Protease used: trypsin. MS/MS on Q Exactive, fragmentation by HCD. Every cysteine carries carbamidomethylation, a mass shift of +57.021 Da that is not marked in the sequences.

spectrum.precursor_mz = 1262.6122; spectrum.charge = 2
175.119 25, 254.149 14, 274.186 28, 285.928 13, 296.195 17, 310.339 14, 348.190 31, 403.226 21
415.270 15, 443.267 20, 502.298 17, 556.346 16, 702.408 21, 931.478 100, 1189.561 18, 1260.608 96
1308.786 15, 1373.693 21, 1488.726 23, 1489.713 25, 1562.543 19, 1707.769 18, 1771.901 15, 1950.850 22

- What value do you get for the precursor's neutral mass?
  2523.210 Da, calculated as (m/z − 1.00728) × 2.

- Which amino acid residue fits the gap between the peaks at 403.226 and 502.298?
  Between the peaks lies a gap of 99.072, matching valine (V), for which the residue mass is 99.068.

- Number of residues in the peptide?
  23 amino acid residues.

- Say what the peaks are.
  175.119 (y1+); 274.186 (y2+); 296.195 (b3-H2O+); 348.190 (internal LSF); 403.226 (y3+); 443.267 (b4-H2O+); 502.298 (y4+); 556.346 (b5-H2O+); 702.408 (y6+); 931.478 (y9+); 1189.561 (y11+); 1260.608 (y12+); 1373.693 (y13+); 1488.726 (y14+); 1707.769 (b16+); 1950.850 (y18+)

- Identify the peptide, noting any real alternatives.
  - LLSFLDESMDIAEEGGDTVVEVR 99%

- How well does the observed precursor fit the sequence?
  Error +1.9 ppm vs. calculated m/z 1262.6098.

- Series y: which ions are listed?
  y1, y2, y3, y4, y6, y9, y11, y12, y13, y14 and y18.